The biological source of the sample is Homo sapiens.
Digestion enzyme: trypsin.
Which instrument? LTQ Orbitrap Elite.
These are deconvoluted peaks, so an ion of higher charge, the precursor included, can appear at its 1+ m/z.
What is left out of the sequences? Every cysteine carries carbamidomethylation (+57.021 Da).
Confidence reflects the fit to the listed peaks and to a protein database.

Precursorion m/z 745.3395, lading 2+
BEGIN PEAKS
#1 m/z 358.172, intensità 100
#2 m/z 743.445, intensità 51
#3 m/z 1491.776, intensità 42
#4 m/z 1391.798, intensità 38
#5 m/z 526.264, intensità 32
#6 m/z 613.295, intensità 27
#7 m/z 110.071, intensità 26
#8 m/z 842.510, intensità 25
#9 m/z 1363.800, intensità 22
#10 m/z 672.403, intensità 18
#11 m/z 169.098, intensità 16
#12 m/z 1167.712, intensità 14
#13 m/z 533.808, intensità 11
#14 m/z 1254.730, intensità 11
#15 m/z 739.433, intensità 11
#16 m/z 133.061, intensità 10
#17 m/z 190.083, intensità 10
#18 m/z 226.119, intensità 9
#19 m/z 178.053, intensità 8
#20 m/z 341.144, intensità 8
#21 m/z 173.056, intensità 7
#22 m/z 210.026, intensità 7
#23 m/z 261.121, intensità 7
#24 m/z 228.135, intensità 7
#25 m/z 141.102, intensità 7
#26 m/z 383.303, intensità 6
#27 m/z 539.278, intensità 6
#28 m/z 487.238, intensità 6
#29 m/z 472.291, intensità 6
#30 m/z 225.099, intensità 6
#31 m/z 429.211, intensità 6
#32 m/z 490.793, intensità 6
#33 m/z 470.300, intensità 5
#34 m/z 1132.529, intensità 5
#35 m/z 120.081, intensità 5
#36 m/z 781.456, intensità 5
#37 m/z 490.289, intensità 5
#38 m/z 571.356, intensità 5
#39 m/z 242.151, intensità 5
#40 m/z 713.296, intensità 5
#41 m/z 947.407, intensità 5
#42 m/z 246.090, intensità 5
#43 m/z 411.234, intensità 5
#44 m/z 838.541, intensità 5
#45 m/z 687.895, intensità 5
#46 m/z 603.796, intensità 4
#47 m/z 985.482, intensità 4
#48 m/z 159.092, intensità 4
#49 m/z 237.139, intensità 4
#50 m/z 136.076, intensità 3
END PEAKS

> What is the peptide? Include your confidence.
GAINMGDAFSPAPAGN
Certainty: 99%

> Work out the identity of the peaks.
m/z 358.172: y4
m/z 526.264: y6
m/z 613.295: y7
m/z 133.061: y1
m/z 190.083: y2
m/z 226.119: internal PAG
m/z 341.144: y4-NH3
m/z 173.056: y2-NH3
m/z 261.121: y3
m/z 487.238: b5
m/z 429.211: y5
m/z 120.081: imm(F)
m/z 242.151: b3
m/z 713.296: b8-NH3

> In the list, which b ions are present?
b3 and b5.

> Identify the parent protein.
Paraspeckle component 1 (PSPC1, Q8WXF1), residues 400 to 415.

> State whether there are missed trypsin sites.
Missed sites: 0.